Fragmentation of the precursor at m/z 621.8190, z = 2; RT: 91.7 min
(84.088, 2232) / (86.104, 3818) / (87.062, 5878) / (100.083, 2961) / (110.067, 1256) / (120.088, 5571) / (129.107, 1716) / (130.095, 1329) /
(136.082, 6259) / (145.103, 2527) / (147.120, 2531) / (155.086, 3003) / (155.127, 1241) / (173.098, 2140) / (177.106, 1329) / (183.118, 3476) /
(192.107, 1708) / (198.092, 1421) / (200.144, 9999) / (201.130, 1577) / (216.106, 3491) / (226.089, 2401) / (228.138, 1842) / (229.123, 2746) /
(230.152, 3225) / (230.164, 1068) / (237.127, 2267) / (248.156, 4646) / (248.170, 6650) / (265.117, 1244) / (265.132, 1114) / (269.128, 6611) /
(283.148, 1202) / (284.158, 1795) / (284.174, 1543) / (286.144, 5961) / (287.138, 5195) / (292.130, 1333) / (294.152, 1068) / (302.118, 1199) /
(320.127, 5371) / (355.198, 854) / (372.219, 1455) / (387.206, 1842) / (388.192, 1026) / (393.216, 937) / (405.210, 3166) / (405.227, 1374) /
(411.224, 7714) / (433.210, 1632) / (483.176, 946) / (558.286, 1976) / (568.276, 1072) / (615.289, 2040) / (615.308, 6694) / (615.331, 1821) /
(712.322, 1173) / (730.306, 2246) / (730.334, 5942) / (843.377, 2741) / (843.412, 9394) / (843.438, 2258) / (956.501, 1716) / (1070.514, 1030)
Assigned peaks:
  843.412 y7
  411.224 y3
  615.308 y5
  269.128 b3-H2O
  730.334 y6
  320.127 internal-N[Deamidated]GF
  287.138 b3
  248.156 y2
  230.152 y2-H2O
  155.086 b2-H2O
  173.098 b2
  558.286 y4
  956.501 y8
  433.210 internal-LN[Deamidated]GF
  712.322 y6-H2O
  1070.514 y9
  483.176 internal-N[Deamidated]GFY
  393.216 y3-H2O
Interpretation: ATNILN[Deamidated]GFYTK
Conf.: confident, 99%
Competing matches: none close
Elemental formula: C57H87N13O18; Cleavages seen: 8 of 10; Observed mass: 1241.623 Da; Order not shown by the fragments: A1-T2, T10-K11

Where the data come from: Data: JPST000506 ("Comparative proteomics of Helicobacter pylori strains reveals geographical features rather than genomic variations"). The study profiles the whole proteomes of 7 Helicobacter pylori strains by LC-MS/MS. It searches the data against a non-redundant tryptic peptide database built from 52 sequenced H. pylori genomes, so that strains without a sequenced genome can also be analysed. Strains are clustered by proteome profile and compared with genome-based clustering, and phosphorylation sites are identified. Sample conditions: organism: Helicobacter pylori. Digestion enzyme: trypsin.